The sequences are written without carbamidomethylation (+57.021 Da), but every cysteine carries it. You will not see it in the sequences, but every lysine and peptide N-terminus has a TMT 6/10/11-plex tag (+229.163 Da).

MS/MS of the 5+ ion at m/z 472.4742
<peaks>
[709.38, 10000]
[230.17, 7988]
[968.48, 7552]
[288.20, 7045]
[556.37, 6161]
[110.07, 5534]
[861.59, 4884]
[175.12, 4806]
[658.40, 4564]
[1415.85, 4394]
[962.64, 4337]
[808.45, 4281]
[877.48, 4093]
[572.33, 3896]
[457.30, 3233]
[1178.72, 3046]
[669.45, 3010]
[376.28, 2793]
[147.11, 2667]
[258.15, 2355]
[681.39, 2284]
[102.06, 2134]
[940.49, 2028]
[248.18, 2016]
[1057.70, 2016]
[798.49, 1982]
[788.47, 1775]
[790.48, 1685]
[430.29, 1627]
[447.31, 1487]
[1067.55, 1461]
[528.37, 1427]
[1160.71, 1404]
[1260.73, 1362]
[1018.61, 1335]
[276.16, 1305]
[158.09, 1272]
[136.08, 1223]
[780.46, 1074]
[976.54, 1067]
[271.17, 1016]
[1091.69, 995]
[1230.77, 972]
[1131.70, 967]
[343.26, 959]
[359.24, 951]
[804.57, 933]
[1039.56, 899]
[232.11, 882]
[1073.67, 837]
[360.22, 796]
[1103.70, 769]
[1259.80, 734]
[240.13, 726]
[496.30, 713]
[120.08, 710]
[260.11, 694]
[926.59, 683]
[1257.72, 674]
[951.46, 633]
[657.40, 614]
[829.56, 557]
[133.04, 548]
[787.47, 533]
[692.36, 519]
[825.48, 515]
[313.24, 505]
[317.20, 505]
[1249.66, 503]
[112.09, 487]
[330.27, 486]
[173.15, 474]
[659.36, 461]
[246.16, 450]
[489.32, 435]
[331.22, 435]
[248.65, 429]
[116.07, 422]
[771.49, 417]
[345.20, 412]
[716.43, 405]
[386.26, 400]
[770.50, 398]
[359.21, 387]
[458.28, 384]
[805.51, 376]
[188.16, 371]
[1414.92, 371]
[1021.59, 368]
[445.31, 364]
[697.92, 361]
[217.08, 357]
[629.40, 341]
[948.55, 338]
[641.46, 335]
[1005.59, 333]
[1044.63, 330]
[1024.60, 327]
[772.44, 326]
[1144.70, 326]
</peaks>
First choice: DLNHVCVISETGKAK, 0.99
Modified residues: only the fixed ones; Elemental formula: C94[13C]12H179N24[15N]3O30S; Mass error: +0.0 ppm; Explained intensity: 46%; Bonds covered: 14 of 14; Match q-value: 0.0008; Observed mass: 2357.335 Da
Peak identities: 376.28 = y1, 447.31 = y2, 804.57 = y3, 861.59 = y4, 962.64 = y5, 1091.69 = y6, 1178.72 = y7, 345.20 = b1, 458.28 = b2, 572.33 = b3, 709.38 = b4, 808.45 = b5, 968.48 = b6, 1067.55 = b7, 1073.67 = y6-H2O, 1160.71 = y7-H2O, 692.36 = b4-NH3, 951.46 = b6-NH3, 1249.66 = b9-H2O, 317.20 = a1, 430.29 = a2, 681.39 = a4, 780.46 = a5, 940.49 = a6, 1039.56 = a7, 102.06 = immonium E, 110.07 = immonium H, 133.04 = immonium C(cam), 230.17 = cleaved tag

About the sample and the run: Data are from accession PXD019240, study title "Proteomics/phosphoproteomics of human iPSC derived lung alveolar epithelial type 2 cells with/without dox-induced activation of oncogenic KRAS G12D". The sample was prepared from Homo sapiens. Recorded for this sample: strain: iPSC line with NKX2-1 GFP and SFTPC tdTomato reporters; material: iPSC-derived alveolar epithelial type 2 cells; genotype: doxycycline-inducible KRAS G12D in AAVS1; extract: whole proteome; tmt mix: doxycycline vs vehicle. Digest: trypsin. Instrument used: Q Exactive HF-X. Fragments with a clear isotope pattern were recalculated as singly charged ions.